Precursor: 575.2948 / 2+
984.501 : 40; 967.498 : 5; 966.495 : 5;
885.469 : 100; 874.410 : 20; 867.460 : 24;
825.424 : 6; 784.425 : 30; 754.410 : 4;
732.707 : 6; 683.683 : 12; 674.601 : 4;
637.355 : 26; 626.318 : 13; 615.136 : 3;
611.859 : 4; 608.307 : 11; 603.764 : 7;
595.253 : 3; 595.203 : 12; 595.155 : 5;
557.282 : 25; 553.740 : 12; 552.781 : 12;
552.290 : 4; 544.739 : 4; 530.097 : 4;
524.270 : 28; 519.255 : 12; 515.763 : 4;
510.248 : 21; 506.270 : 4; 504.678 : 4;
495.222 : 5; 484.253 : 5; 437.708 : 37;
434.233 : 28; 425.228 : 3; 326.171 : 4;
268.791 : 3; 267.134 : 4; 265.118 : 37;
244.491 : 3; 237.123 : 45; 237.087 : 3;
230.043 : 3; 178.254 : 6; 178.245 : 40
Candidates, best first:
1. TYTFLKETF | 0.99
PTMs: none
Intensity explained: 58%
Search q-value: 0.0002
Protein match: Coiled-coil domain-containing protein 171 (CCDC171, Q6TFL3)
Protein's organism: Homo sapiens
Observed mass: 1148.575 Da
Ion assignments:
885.469	y7+
237.123	a2+
984.501	b8+
265.118	b2+
784.425	y6+
524.270	y4+
434.233	y7-H2O++
637.355	y5+
867.460	y7-H2O+
626.318	b5+
608.307	b5-H2O+
967.498	b8-H2O+ 13C
495.222	b4-H2O+
966.495	b8-H2O+
515.763	y8-H2O++
754.410	b6+
267.134	y2+

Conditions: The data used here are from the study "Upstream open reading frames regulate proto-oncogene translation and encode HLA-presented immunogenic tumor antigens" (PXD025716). In terms of species, the sample is from Homo sapiens. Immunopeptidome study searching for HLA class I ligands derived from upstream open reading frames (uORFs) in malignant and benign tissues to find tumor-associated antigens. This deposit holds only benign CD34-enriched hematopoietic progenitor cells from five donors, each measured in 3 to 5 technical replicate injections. The spectra come from peptides that were not subjected to protease digestion. Precursor fragmentation: CID.